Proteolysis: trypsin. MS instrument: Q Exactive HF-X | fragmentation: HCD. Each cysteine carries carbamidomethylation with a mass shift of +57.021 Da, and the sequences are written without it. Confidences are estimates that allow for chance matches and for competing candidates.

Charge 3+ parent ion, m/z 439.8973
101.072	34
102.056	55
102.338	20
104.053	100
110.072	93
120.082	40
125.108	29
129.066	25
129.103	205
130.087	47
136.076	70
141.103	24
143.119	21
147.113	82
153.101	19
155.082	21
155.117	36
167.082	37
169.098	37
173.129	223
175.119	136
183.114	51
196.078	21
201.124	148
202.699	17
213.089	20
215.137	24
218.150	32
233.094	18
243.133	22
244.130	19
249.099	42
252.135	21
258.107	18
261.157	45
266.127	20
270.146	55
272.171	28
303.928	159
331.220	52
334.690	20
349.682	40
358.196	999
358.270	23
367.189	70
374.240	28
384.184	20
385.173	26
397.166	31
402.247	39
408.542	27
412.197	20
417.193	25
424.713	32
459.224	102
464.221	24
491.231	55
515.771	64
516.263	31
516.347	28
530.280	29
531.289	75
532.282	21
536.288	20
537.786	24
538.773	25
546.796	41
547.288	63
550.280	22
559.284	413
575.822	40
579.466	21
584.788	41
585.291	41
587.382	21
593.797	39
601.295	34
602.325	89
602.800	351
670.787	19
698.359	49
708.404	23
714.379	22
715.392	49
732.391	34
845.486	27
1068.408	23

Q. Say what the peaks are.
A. 175.12 -> y1 | 331.22 -> y2 | 715.39 -> y6 | 358.20 -> y6²⁺ | 459.22 -> y8²⁺ | 515.77 -> y9²⁺ | 559.28 -> y10²⁺ | 602.80 -> y11²⁺ | 201.12 -> b2 | 698.36 -> y6-NH3 | 349.68 -> y6-NH3²⁺ | 550.28 -> y10-H2O²⁺ | 593.80 -> y11-H2O²⁺ | 183.11 -> b2-H2O | 270.15 -> b3-H2O | 585.29 -> b6-H2O | 173.13 -> a2 | 141.10 -> int PA-CO | 169.10 -> int PA | 213.09 -> int DP | 385.17 -> int PASE | 102.06 -> imm(E)

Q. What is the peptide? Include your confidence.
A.
- LSSLSDPASERR 0.99

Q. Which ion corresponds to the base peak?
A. Assignment for m/z 358.196: y6²⁺, i.e. the last 6 residues (PASERR), charge 2+.

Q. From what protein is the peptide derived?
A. Isoform 2 of Sorbin and SH3 domain-containing protein 1 (Sorbs1, Q62417-2), residues 160 to 171 (not unique: other genes encoding it, 6).

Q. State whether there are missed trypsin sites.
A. The enzyme failed to cut after R11, giving a count of 1.